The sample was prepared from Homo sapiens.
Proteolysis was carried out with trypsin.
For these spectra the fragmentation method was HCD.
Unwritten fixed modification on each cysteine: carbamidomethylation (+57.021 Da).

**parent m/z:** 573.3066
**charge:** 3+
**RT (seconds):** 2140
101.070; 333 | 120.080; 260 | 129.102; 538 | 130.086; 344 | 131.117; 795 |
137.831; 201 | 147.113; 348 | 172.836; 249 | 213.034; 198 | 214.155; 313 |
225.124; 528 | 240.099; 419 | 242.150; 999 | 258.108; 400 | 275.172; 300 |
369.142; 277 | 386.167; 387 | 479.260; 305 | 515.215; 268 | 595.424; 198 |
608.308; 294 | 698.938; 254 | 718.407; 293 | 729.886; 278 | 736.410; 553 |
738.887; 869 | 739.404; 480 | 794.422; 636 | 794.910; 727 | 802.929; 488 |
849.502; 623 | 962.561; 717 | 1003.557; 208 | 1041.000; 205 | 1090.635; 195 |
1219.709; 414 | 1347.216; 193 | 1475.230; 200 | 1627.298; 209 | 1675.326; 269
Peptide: LQEQEQLLKEGFQK (prob. 99%)
Mods: none
Theoretical neutral mass: 1716.9046 Da
Explained intensity: 56%
Backbone bonds with an ion: 9 of 13
Protein match: Guanylate-binding protein 1 (GBP1, P32455)
Residues: 554-567
Neutral mass: 1716.898 Da
Order not fixed by the main ion series: E3-E5, G11-F12
Annotated peaks:
101.070: immonium Q
120.080: immonium F
129.102: y1-H2O
130.086: y1-NH3
147.113: y1
214.155: a2
225.124: b2-NH3
240.099: internal QE-H2O
242.150: b2
258.108: internal QE
275.172: y2
386.167: internal QEQ
479.260: y4
608.308: y5
729.886: y12-H2O^2
736.410: y6
738.887: y12^2
802.929: y13^2
962.561: y8
1090.635: y9